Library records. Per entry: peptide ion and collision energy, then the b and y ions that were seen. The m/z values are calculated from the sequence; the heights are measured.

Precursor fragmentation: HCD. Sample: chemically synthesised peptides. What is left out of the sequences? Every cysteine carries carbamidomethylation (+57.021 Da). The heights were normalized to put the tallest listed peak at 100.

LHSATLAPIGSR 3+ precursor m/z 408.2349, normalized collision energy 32
175.1190 10 y1
216.6319 1 y4^2
251.1503 15 b2
255.6372 1 b5^2
262.1510 2 y2
265.1583 55 y5^2
300.6768 2 y6^2
312.1792 1 b6^2
319.1725 61 y3
338.1823 5 b3
347.6978 1 b7^2
396.2242 1 b8^2
409.2194 5 b4
432.2565 51 y4
481.2769 1 b10^2
510.2671 16 b5
529.3093 100 y5
600.3464 8 y6
623.3511 23 b6
694.3882 12 b7
713.4304 1 y7

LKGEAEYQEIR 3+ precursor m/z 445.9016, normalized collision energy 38
175.1190 68 y1
242.1863 11 b2
250.1474 1 b5^2
288.2030 100 y2
299.2078 2 b3
314.6687 1 b6^2
354.6874 1 y5^2
417.2456 78 y3
428.2504 6 b4
499.2875 11 b5
545.3042 78 y4
628.3301 20 b6
708.3675 35 y5
791.3934 3 b7
837.4101 2 y6
908.4472 2 y7
1094.5112 1 y9

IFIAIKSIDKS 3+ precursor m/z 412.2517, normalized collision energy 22
106.0499 1 y1
234.1448 3 y2
261.1598 22 b2
275.1476 1 y5^2
339.1951 2 y6^2
349.1718 2 y3
374.2438 2 b3
395.7371 4 y7^2
431.2556 19 y8^2
445.2809 3 b4
462.2558 1 y4
487.7977 100 y9^2
549.2878 7 y5
558.3650 1 b5
561.3319 86 y10^2
677.3828 5 y6
773.4920 1 b7
790.4669 4 y7
861.5040 8 y8

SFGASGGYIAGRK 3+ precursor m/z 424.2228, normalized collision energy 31
147.1128 3 y1
216.1399 2 y4^2
235.1077 21 b2
272.6819 6 y5^2
292.1292 10 b3
303.2139 1 y2
354.2136 7 y6^2
360.2354 28 y3
363.1663 2 b4
382.7243 12 y7^2
411.2350 24 y8^2
431.2725 100 y4
454.7511 56 y9^2
490.2696 13 y10^2
518.7803 46 y11^2
544.3566 71 y5
564.2413 1 b7
592.3146 2 y12^2
707.4199 21 y6
764.4413 26 y7
821.4628 32 y8
908.4948 28 y9
979.5320 1 y10

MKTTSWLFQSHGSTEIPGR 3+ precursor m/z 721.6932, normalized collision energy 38
165.1002 3 y3^2
175.1190 41 y1
232.1404 7 y2
260.1427 35 b2
329.1932 94 y3
361.1904 14 b3
442.2773 41 y4
477.2436 19 y9^2
520.7596 7 y10^2
571.3198 11 y5
584.7889 6 y11^2
658.3231 12 y12^2
672.3675 19 y6
714.8651 13 y13^2
759.3995 20 y7
816.4210 100 y8
851.4208 3 y15^2
952.4685 2 y17^2
953.4799 45 y9
1040.5120 61 y10
1168.5706 33 y11
1315.6389 40 y12
1428.7230 10 y13

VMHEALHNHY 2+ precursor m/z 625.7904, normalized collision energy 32
319.1401 19 y2
368.1751 37 b3
497.2177 13 b4
510.7359 100 y8^2
568.2548 16 b5
570.2419 18 y4
576.2562 23 y9^2
681.3389 18 b6
754.3631 31 y6
883.4057 32 y7
932.4407 22 b8
1020.4646 29 y8

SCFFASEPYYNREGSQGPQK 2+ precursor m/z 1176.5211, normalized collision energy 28
248.0699 34 b2
372.2242 39 y3
395.1384 73 b3
429.2456 79 y4
542.2068 43 b4
557.3042 15 y5
613.2439 37 b5
644.3362 6 y6
700.2759 8 b6
701.3577 22 y7
762.3655 53 y13^2
826.8868 22 y14^2
829.3185 25 b7
830.4003 8 y8
870.4028 28 y15^2
905.9214 42 y16^2
979.4556 46 y17^2
986.5014 16 y9
1052.9897 24 y18^2
1100.5443 23 y10
1103.4684 6 b19^2
1263.6077 16 y11
1426.6710 7 y12
1523.7238 100 y13
1651.6846 6 b13
1652.7664 6 y14
1739.7983 8 y15

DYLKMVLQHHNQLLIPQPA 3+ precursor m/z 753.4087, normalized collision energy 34
187.1077 100 y2
279.0975 8 b2
315.1663 1 y3
392.1816 3 b3
412.2191 8 y4
520.2766 1 b4
525.3031 1 y5
633.3266 2 b10^2
651.3171 3 b5
690.3481 3 b11^2
750.3855 2 b6
754.3774 18 b12^2
810.9194 25 b13^2
863.4695 2 b7
867.4614 29 b14^2
924.0035 12 b15^2
972.5298 1 b16^2
991.5281 1 b8
1036.5591 1 b17^2
1128.5870 1 b9
1265.6460 1 b10

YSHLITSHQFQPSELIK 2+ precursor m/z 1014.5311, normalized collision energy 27
388.1616 72 b3
501.2456 83 b4
614.3297 35 b5
686.4083 68 y6
814.4669 19 y7
828.3943 94 b14^2
884.9363 85 b15^2
889.4834 99 y15^2
941.4783 66 b16^2
1313.6848 32 y11
1342.6538 90 b11
1414.7325 100 y12
1527.8165 38 y13
1640.9006 24 y14

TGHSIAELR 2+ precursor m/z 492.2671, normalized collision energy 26
159.0764 2 b2
175.1190 5 y1
288.2030 29 y2
296.1353 29 b3
383.1674 11 b4
413.2325 100 y7^2
417.2456 3 y3
441.7432 16 y8^2
488.2827 23 y4
496.2514 6 b5
567.2885 3 b6
601.3668 24 y5
688.3988 66 y6
696.3311 9 b7
809.4152 1 b8
825.4577 3 y7
882.4792 1 y8